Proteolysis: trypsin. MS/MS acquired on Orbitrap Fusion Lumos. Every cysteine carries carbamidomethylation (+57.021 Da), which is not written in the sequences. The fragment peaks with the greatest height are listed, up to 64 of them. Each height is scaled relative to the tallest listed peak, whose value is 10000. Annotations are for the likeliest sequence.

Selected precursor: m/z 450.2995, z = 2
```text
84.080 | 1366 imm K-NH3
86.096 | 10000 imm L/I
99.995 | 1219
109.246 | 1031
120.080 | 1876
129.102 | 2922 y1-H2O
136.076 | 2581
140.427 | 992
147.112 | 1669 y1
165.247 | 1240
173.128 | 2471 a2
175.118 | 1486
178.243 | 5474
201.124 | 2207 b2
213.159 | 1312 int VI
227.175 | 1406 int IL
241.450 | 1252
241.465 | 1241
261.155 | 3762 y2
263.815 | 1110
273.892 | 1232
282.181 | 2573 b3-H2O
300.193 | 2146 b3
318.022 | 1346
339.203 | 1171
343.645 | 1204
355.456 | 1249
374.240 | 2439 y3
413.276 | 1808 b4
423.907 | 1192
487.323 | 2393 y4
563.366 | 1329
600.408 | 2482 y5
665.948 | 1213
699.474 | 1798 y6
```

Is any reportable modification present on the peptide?
The answer is no.

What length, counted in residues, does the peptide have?
It contains 8 residues.

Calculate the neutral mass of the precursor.
From (m/z − 1.00728) × 2 we get 898.584 Da.

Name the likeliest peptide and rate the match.
* LSVILINK | near certain